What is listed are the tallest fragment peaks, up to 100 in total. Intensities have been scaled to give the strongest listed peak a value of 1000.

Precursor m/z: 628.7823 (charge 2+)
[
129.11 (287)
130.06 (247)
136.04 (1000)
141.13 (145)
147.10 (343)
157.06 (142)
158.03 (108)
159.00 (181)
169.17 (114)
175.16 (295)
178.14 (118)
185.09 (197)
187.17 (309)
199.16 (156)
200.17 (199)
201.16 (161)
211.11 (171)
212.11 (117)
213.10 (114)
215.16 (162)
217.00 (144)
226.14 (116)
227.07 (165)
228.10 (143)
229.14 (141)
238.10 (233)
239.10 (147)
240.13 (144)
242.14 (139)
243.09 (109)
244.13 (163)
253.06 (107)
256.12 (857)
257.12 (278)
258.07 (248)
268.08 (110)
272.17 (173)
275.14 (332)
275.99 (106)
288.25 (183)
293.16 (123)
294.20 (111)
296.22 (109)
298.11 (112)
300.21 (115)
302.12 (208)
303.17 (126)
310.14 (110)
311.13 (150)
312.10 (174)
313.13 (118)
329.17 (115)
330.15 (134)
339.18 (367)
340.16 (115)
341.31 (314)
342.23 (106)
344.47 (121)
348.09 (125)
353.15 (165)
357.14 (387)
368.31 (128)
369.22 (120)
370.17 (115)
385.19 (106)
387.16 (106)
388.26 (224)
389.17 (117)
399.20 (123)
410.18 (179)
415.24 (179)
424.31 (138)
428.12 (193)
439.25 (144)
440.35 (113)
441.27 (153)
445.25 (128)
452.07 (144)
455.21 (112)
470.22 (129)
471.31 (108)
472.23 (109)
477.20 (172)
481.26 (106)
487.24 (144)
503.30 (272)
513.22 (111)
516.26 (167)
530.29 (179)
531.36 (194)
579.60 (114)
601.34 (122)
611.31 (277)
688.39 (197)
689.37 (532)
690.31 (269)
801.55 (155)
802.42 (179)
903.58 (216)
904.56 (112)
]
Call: S[Phospho]ADTLWDIQK
Reliability: good
Runners-up: none
Mods: phosphorylation on S1
Error: +1.2 ppm
Cleavages seen: 7 of 9
From protein: L-lactate dehydrogenase B chain (Ldhb, P16125)
Protein positions: 320-329
Organism: Mus musculus
Measured neutral mass: 1255.550 Da
Order not shown by the fragments: S1-D3
Ions assigned:
129.11	y1-H2O
141.13	b2-H3PO4
147.10	y1
211.11	a2
256.12	b3-H3PO4
275.14	y2
357.14	b4-H3PO4
388.26	y3
455.21	b4
470.22	b5-H3PO4
503.30	y4
689.37	y5
690.31	y5 M+1
802.42	y6
903.58	y7
904.56	y7 M+1

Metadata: The sample comes from Mus musculus. MS instrument: Orbitrap Fusion Lumos. Fragment m/z values are accurate only to about 0.5.